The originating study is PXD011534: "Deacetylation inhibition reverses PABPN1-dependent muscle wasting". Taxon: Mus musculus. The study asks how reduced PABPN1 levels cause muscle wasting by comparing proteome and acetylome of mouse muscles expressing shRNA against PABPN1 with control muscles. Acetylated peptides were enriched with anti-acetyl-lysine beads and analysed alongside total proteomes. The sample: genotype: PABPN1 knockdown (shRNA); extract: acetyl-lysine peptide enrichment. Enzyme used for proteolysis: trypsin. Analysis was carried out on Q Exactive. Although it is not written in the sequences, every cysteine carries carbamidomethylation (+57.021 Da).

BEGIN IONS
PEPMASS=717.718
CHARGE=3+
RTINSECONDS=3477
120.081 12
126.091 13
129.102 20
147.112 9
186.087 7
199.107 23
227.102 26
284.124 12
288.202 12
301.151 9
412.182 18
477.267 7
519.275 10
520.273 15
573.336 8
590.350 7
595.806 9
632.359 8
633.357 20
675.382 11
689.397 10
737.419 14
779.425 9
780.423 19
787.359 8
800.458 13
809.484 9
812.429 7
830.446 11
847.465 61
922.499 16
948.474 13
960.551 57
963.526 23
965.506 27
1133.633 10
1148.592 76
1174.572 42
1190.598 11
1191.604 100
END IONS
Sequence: YKVLNASAIPEGQFIDSK(carb)K, 40%
Measured neutral mass: 2150.132 Da
Assignments: y10 (1191.604); b8 (847.465); b9 (960.551); y10-17 (1174.572); y8 (965.506); internal PE (227.102); internal PE-28 (199.107); y5 (633.357); y1-18 (129.102); y6 (780.423); internal PEGQ (412.182); y4 (520.273); y8-17 (948.474); imm. F (120.081); internal PEG (284.124); b8-17 (830.446); b6 (689.397); y1 (147.112); internal NA (186.087)